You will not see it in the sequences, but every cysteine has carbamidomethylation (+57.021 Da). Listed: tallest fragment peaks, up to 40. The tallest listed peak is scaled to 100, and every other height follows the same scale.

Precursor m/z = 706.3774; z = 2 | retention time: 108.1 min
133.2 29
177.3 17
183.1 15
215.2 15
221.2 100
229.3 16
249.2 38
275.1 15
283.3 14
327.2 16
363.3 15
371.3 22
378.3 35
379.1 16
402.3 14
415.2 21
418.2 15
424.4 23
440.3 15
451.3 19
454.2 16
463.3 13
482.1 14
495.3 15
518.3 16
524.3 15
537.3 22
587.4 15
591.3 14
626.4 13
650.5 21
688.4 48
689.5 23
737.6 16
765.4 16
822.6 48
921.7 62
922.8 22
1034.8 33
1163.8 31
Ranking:
- TFEIVGDLLGGYK: firm
Modifications: none; Molecular formula: C66H102N14O20; Calculated monoisotopic mass: 1410.7395 Da; Mass error: +0.5 ppm; Cleavages seen: 8 of 12; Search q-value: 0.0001; Source protein: Extracellular solute-binding protein, family 5 (DR_1290, Q9RUU1); Species: Deinococcus radiodurans; Precursor neutral mass: 1410.740 Da
Labelled peaks:
133.2 29 unassigned
177.3 17 unassigned
183.1 15 unassigned
215.2 15 unassigned
221.2 100 a2
229.3 16 unassigned
249.2 38 b2
275.1 15 unassigned
283.3 14 unassigned
327.2 16 unassigned
363.3 15 unassigned
371.3 22 unassigned
378.3 35 b3
379.1 16 unassigned
402.3 14 unassigned
415.2 21 unassigned
418.2 15 unassigned
424.4 23 y4
440.3 15 unassigned
451.3 19 unassigned
454.2 16 unassigned
463.3 13 a4
482.1 14 unassigned
495.3 15 unassigned
518.3 16 unassigned
524.3 15 unassigned
537.3 22 y5
587.4 15 unassigned
591.3 14 unassigned
626.4 13 unassigned
650.5 21 y6
688.4 48 unassigned
689.5 23 unassigned
737.6 16 unassigned
765.4 16 y7
822.6 48 y8
921.7 62 y9
922.8 22 y9 M+1
1034.8 33 y10
1163.8 31 y11

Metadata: The sample was digested using trypsin. Note that fragmentation was by HCD. Fragment m/z values are accurate only to about 0.5.